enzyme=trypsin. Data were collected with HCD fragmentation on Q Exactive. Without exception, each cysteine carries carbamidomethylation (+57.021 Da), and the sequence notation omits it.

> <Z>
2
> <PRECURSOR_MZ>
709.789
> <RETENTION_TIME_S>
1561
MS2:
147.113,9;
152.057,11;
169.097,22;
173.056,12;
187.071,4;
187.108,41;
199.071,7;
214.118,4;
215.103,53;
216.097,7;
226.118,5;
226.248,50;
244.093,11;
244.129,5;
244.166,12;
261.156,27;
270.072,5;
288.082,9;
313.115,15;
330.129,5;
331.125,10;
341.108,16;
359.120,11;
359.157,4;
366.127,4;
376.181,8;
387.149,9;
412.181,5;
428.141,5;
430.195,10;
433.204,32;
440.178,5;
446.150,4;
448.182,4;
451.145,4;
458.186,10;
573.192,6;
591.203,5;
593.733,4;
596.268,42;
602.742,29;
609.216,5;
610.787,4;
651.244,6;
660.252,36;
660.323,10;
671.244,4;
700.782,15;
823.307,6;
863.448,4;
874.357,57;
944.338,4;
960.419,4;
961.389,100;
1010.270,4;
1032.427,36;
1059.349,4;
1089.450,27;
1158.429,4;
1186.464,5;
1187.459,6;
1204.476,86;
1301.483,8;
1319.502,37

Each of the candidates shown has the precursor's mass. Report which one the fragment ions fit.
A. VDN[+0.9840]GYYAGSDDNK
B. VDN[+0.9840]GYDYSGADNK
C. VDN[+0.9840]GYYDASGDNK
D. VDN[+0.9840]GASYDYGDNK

D, sequence VDN[+0.9840]GASYDYGDNK. How many b and y ions does each candidate match? 13 for A, 13 for B, 14 for C and 19 for D.

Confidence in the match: 0.99
Assignments:
y8+: 961.389
y11+: 1204.476
y7+: 874.357
b2+: 215.103
y5+: 596.268
a2+: 187.108
y12+: 1319.502
y12++: 660.252
y9+: 1032.427
y4+: 433.204
y11++: 602.742
y2+: 261.156
y10+: 1089.450
precursor-H2O++: 700.782
internal N[+0.9840]G: 173.056
internal N[+0.9840]GA: 244.093
internal DN[+0.9840]GA: 359.120
internal N[+0.9840]GAS: 331.125
a5+: 430.195
b5+: 458.186
internal DN[+0.9840]G: 288.082
b4+: 387.149
y1+: 147.113
y3+: 376.181
y12-H2O+: 1301.483
internal GAS: 216.097
y12-H2O++: 651.244
y11-H2O+ isotope: 1187.459
b8+: 823.307
y2-NH3+: 244.129
y11-H2O+: 1186.464
b3+: 330.129
b5-H2O+: 440.178
y11-H2O++: 593.733
b11+: 1158.429
internal SYD: 366.127
internal DYGD: 451.145
y3-NH3+: 359.157